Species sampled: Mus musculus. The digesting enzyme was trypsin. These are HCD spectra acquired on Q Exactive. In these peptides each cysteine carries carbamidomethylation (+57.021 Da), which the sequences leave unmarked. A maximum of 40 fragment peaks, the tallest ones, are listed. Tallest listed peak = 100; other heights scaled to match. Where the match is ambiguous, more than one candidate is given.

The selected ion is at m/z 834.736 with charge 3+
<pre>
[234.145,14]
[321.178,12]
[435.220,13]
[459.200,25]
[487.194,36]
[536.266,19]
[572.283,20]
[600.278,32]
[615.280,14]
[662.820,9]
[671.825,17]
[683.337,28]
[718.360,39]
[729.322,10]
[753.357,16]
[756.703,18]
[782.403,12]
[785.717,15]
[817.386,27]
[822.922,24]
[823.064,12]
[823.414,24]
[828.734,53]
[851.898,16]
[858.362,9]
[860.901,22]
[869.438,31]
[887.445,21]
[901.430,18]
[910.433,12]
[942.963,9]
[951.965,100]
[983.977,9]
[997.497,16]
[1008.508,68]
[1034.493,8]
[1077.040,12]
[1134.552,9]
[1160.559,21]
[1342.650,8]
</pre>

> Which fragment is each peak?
{"951.97": "y17++", "1008.51": "y18++", "828.73": "precursor-H2O+++", "718.36": "y19+++", "487.19": "b4", "600.28": "b5", "869.44": "y8", "683.34": "y6", "817.39": "b14++", "459.20": "a4", "822.92": "y15++", "860.90": "b15++", "887.45": "y16++", "1160.56": "y10", "572.28": "a5", "536.27": "y5", "901.43": "b16-H2O++", "756.70": "y20+++", "671.83": "b12++", "753.36": "b13++", "851.90": "b15-H2O++", "997.50": "y9", "785.72": "y21+++", "234.15": "y2", "615.28": "b11++", "435.22": "y4", "321.18": "y3", "1077.04": "y19++", "782.40": "y7", "910.43": "b16++", "729.32": "b6", "983.98": "b17++", "942.96": "y17-H2O++", "662.82": "b12-H2O++", "1134.55": "y20++", "858.36": "b7", "1342.65": "b12", "1034.49": "b18++"}

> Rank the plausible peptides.
FSDHIEEGRASIYQSVFTNSSK
Est. probability: 0.99
Not ruled out: none